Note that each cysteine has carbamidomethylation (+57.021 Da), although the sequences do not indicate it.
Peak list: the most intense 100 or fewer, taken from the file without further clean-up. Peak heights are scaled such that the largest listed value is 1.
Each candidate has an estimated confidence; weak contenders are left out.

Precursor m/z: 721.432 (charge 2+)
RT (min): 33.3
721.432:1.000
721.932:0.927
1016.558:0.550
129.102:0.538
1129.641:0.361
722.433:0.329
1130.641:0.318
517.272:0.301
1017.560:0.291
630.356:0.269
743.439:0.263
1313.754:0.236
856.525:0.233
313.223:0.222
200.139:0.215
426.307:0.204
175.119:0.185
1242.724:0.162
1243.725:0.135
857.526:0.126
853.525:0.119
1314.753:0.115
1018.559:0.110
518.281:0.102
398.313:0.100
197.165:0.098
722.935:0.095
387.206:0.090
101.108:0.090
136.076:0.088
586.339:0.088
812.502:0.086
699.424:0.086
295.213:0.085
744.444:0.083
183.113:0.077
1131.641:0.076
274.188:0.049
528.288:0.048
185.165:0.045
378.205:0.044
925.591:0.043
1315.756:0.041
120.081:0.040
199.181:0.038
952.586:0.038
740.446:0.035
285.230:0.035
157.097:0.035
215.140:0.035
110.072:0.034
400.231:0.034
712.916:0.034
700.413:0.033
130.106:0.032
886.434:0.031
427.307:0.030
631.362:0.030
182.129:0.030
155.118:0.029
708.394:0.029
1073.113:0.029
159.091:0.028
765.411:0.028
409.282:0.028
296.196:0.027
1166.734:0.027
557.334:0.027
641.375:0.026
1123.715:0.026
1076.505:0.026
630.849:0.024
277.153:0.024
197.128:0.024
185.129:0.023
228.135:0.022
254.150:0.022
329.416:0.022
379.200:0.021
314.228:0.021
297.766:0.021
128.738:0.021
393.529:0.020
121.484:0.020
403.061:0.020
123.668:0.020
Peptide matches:
1. KAILCLLLGGVER (0.99)
Chemical formula: C64H116N18O17S
Source protein: DNA replication licensing factor MCM3 (MCM3, P25205)
Position in protein: 315-327
Species: Homo sapiens
Neutral mass: 1440.849 Da
Annotation: y1 at 175.119 | y5 at 517.272 | y6 at 630.356 | y7 at 743.439 | y8 at 856.525 | y9 at 1016.558 | y10 at 1129.641 | y11 at 1242.724 | y12 at 1313.754 | b2 at 200.139 | b3 at 313.223 | b4 at 426.307 | b5 at 586.339 | b6 at 699.424 | b7 at 812.502 | b8 at 925.591 | b2-H2O at 182.129 | b2-NH3 at 183.113 | b3-H2O at 295.213 | b3-NH3 at 296.196 | b4-NH3 at 409.282 | a1 at 101.108 | a3 at 285.230 | a4 at 398.313 | parent-NH3(2+) at 712.916 | parent(2+) at 721.432 | GV-CO internal at 129.102 | GV internal at 157.097 | AI internal at 185.129 | LGG internal at 228.135 | ILC internal at 387.206 | GV-CO internal isotope at 130.106 | b3 isotope at 314.228 | b4 isotope at 427.307 | y6 isotope at 631.362 | parent(2+) isotope at 721.932 | parent(2+) 2nd isotope at 722.433 | parent(2+) 3rd isotope at 722.935 | y7 isotope at 744.444 | y8 isotope at 857.526 | y9 isotope at 1017.560 | y9 2nd isotope at 1018.559 | y10 isotope at 1130.641 | y10 2nd isotope at 1131.641 | y11 isotope at 1243.725 | y12 isotope at 1314.753 | y12 2nd isotope at 1315.756

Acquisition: Species of origin: Homo sapiens. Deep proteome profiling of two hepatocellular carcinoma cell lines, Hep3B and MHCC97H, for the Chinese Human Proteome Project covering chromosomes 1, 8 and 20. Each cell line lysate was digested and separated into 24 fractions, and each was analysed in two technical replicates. MS/MS fragmentation: HCD.